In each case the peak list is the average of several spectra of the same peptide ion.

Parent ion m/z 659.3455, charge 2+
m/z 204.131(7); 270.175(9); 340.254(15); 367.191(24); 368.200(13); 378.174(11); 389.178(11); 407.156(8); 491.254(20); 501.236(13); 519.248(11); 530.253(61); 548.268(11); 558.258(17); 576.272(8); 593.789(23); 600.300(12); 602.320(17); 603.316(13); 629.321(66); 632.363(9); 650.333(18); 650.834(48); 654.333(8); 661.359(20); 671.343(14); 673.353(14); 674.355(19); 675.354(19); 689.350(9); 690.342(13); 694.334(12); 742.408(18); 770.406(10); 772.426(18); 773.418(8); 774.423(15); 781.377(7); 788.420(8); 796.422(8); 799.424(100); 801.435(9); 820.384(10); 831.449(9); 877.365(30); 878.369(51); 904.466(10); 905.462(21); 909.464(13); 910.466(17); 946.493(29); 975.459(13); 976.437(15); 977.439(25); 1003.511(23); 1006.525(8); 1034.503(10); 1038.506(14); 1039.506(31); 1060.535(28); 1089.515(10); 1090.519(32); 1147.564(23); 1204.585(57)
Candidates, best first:
#1 IGSGGFGIVYYGK, 99%
Molecular formula: C63H92N14O17 | Calculated mass: 1316.6765 Da | Intensity explained: 51% | Cleavages seen: 11 of 12 | Order not shown by the fragments: G12-K13
Interpreted peaks: 204.131 -> y2; 270.175 -> int. GIV; 367.191 -> y3; 368.200 -> y3 iso1; 491.254 -> a6; 501.236 -> b6-H2O; 519.248 -> b6; 530.253 -> y4; 548.268 -> a7; 558.258 -> b7-H2O; 576.272 -> b7; 593.789 -> y12-H2O++; 629.321 -> y5; 650.333 -> precursor-H2O++; 661.359 -> a8; 671.343 -> b8-H2O; 689.350 -> b8; 742.408 -> y6; 770.406 -> b9-H2O; 788.420 -> b9; 799.424 -> y7; 946.493 -> y8; 1003.511 -> y9; 1060.535 -> y10; 1147.564 -> y11; 1204.585 -> y12

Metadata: organism=Zea mays. Peptides were fragmented with CID.